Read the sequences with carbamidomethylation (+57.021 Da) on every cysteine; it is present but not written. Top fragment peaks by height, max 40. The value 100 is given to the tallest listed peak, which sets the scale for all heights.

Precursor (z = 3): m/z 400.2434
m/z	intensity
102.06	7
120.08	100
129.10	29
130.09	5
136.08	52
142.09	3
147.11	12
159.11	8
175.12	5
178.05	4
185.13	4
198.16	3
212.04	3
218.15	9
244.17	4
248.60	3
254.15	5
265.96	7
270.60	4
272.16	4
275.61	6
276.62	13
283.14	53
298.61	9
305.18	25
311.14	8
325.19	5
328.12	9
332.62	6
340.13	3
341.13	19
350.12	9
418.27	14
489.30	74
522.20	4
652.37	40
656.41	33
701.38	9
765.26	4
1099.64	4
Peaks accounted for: 656.41: y6, 159.11: a2, 175.12: y1, 272.16: b5^2, 1099.64: y10
Peptide: VSDLKPVTLAR [very likely, 90%]
Molecular formula: C53H95N15O16; Mass error: +0.2 ppm; Cleavages seen: 3 of 10; Precursor neutral mass: 1197.708 Da; Stretches of unproven order: S2-K5, P6-A10

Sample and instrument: Protease for the digest: trypsin. Peaks come from MaxQuant's processed lists, in which most multiply charged fragments are given as 1+.